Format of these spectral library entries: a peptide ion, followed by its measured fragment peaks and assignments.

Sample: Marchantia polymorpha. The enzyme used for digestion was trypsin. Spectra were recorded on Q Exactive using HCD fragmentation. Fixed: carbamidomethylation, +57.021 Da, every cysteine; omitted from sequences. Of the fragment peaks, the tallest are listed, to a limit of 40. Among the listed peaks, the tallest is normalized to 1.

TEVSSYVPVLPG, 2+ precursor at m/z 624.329
120.066 <0.01>
120.081 <0.03>
133.086 <0.03>
136.076 <0.02> immonium Y
169.134 <0.04> int VP-CO
173.092 <1.00> y2
187.107 <0.01> int VS
197.129 <0.11> int VP
201.124 <0.01>
203.103 <0.04> a2
211.144 <0.01> int LP
219.150 <0.02>
231.098 <0.10> b2
248.186 <0.03>
286.176 <0.08> y3
310.213 <0.10> int PVL
320.125 <0.02> int SSY-H2O
330.166 <0.03> b3
338.135 <0.02> int SSY
399.184 <0.01> b4-H2O
409.212 <0.01>
417.198 <0.01> b4
419.189 <0.01>
427.217 <0.01>
428.737 <0.01>
429.236 <0.02>
437.204 <0.03> int VSSY
473.284 <0.03>
482.298 <0.03> y5
520.238 <0.01>
532.202 <0.01>
550.216 <0.01>
557.325 <0.01>
562.247 <0.01>
631.273 <0.04>
649.281 <0.05> b6-H2O
667.293 <0.04> b6
730.336 <0.02>
748.352 <0.03> b7-H2O
766.363 <0.03> b7
Assignment confidence: 99%

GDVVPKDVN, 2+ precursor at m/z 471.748
127.051 <0.10>
129.103 <0.93>
133.061 <0.25> y1
145.061 <0.08> a2
147.113 <0.09>
169.134 <0.07>
171.150 <0.22>
173.056 <0.11> b2
187.108 <0.11>
197.129 <0.21>
199.145 <0.15>
212.104 <0.13>
215.140 <0.44>
226.121 <0.11>
226.156 <0.34>
227.103 <0.11>
243.134 <0.15>
244.130 <0.35> a3
244.166 <0.35>
254.114 <0.06> b3-H2O
272.125 <0.92> b3
284.162 <0.08>
286.657 <0.11> y5²⁺
325.188 <0.12>
341.183 <0.23> int PKD
343.199 <0.11> a4
371.194 <0.21> b4
412.261 <0.11>
423.224 <0.09>
440.247 <0.26>
459.258 <0.18>
475.253 <0.08> y4
539.320 <0.07>
555.279 <0.19> y5-NH3
570.285 <0.07>
572.306 <1.00> y5
588.300 <0.30>
666.386 <0.18>
671.375 <0.21> y6
701.386 <0.22>
Assignment confidence: 99%

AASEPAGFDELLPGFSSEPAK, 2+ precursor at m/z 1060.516
115.087 <0.07> a2
120.081 <0.07> immonium F
129.102 <0.09> y1-H2O
136.076 <0.07>
141.102 <0.06> int PA-CO
143.081 <0.11> b2
147.113 <0.09> y1
169.097 <0.10> int PA
183.065 <0.08>
187.108 <0.08>
199.071 <0.10> int SE-H2O
212.103 <0.12> b3-H2O
217.081 <0.10> int SE
226.119 <0.08> int PAG
230.113 <0.11> b3
313.152 <0.05>
315.203 <0.28> y3
341.145 <0.14> b4-H2O
345.193 <0.07>
373.188 <0.05> int PAGF
385.174 <0.05> int ASEP
442.277 <0.06>
488.214 <0.19> int PAGFD
605.258 <0.07> int PGFSSE
617.259 <0.07> int PAGFDE
618.314 <0.08> y6
730.340 <0.11>
822.394 <0.05> y8
843.423 <0.14>
881.440 <0.28> y17²⁺
901.426 <0.05> y9-H2O
919.454 <1.00> y9
1032.534 <0.18> y10
1036.523 <0.07>
1145.632 <0.09> y11
1274.637 <0.05>
1389.695 <0.08> y13
1390.653 <0.06>
1593.798 <0.07> y15
1594.750 <0.06>
Assignment confidence: 99%

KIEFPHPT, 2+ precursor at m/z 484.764
101.108 <0.06> a1
110.072 <0.18> immonium H
120.081 <0.13> immonium F
129.102 <0.87>
166.061 <0.05>
197.165 <0.17>
199.108 <0.04> y2-H2O
207.124 <0.13> int PH-CO
214.191 <0.03> a2
217.118 <1.00> y2
221.139 <0.03>
224.176 <0.04> b2-H2O
225.160 <0.04> b2-NH3
235.119 <0.42> int PH
242.186 <0.04> b2
243.134 <0.03> int IE
336.165 <0.04> y3-H2O
354.180 <0.06> y3
376.707 <0.04> b6²⁺
382.188 <0.07> int FPH
384.185 <0.03>
434.241 <0.05>
440.726 <0.03>
451.230 <0.16> y4
465.223 <0.04>
475.759 <0.04> precursor-H2O²⁺
476.249 <0.07> precursor-NH3²⁺
493.220 <0.06>
511.230 <0.12> int EFPH
518.297 <0.05> b4
596.317 <0.03>
598.301 <0.06> y5
615.351 <0.03> b5
624.314 <0.06>
709.329 <0.08> y6-H2O
724.416 <0.08> a6
727.342 <0.15> y6
735.383 <0.04> b6-NH3
752.409 <0.17> b6
840.426 <0.14> y7
Assignment confidence: 99%